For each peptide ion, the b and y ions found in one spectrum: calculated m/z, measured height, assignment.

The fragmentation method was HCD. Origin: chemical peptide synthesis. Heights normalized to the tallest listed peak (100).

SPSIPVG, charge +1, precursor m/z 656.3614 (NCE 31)
175.108: 2 [y2]
185.092: 16 [b2]
272.124: 34 [b3]
272.160: 100 [y3]
385.208: 9 [b4]
482.261: 2 [b5]
581.329: 2 [b6]

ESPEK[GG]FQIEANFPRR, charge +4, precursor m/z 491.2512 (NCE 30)
175.119: 7 [y1]
217.082: 6 [b2]
288.174: 1 [y4²⁺]
334.854: 2 [y8³⁺]
345.196: 3 [y5²⁺]
380.714: 24 [y6²⁺]
428.273: 3 [y3]
445.236: 68 [y7²⁺]
501.778: 100 [y8²⁺]
507.276: 6 [y11³⁺]
565.807: 35 [y9²⁺]
575.341: 2 [y4]
582.641: 51 [y13³⁺]
611.652: 2 [y14³⁺]
639.341: 25 [y10²⁺]
760.421: 12 [y6]
824.931: 7 [y12²⁺]
832.384: 1 [b6]
889.464: 1 [y7]

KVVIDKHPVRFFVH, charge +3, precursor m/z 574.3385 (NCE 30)
156.077: 87 [y1]
228.171: 10 [b2]
255.145: 8 [y2]
327.239: 8 [b3]
410.756: 3 [b7²⁺]
440.323: 4 [b4]
451.256: 26 [y7²⁺]
519.785: 27 [y8²⁺]
549.282: 2 [y4]
555.350: 17 [b5]
583.833: 34 [y9²⁺]
641.346: 15 [y10²⁺]
660.401: 2 [b11²⁺]
683.445: 6 [b6]
697.888: 35 [y11²⁺]
705.383: 2 [y5]
733.935: 12 [b12²⁺]
747.422: 100 [y12²⁺]
783.469: 32 [b13²⁺]
796.957: 50 [y13²⁺]
804.452: 3 [y6]
820.504: 2 [b7]
901.504: 74 [y7]
1038.563: 13 [y8]

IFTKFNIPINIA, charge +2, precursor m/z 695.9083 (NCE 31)
203.139: 22 [y2]
261.160: 17 [b2]
317.182: 11 [y3]
362.207: 4 [b3]
481.279: 19 [b8²⁺]
527.319: 41 [y5]
537.821: 5 [b9²⁺]
594.842: 6 [b10²⁺]
637.371: 11 [b5]
651.384: 11 [b11²⁺]
751.414: 25 [b6]
754.446: 10 [y7]
864.498: 100 [b7]
961.551: 12 [b8]
1074.635: 19 [b9]
1130.657: 8 [y10]
1188.678: 28 [b10]